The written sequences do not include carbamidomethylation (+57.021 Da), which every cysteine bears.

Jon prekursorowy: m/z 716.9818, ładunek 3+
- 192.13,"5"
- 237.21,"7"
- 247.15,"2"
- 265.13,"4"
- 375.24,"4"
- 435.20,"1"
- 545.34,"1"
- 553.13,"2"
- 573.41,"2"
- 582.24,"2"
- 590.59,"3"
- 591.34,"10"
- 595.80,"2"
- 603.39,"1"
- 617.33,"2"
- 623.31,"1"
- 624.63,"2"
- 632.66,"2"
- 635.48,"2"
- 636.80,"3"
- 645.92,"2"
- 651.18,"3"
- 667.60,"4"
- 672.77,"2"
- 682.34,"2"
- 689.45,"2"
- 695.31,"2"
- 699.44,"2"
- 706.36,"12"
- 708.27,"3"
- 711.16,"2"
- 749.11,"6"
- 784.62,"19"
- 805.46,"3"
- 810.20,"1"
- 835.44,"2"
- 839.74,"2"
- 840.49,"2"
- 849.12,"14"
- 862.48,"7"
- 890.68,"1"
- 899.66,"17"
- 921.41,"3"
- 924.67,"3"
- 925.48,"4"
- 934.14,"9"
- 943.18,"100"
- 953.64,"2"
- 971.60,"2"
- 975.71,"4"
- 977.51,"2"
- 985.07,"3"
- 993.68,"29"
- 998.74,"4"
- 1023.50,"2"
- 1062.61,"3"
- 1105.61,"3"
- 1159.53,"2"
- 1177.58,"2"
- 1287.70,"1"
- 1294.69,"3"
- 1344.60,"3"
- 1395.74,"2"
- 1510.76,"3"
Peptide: YTSTEAYRDAEGVDTDAER 99%
Modified residues: none
Formula: C88H133N25O38
Precursor mass error: -0.4 ppm
Bond coverage: 14 of 18
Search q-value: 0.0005
Neutral mass: 2147.924 Da
Stretches of unproven order: A10-E11, T15-D16, A17-R19
Annotated peaks: 237.21 -> a2, 265.13 -> b2, 375.24 -> y3, 582.24 -> b5, 591.34 -> y5, 667.60 -> y12++, 706.36 -> y6, 711.16 -> precursor-H2O+++, 749.11 -> y13++, 784.62 -> y14++, 805.46 -> y7, 849.12 -> y15++, 862.48 -> y8, 899.66 -> y16++, 934.14 -> y17-H2O++, 943.18 -> y17++, 993.68 -> y18++, 1062.61 -> y10, 1177.58 -> y11, 1287.70 -> b11, 1344.60 -> b12

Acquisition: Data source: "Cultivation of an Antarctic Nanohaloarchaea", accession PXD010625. Proteolysis was carried out with trypsin. Recorded on Orbitrap Fusion Lumos. Fragment tolerance: 0.5 m/z.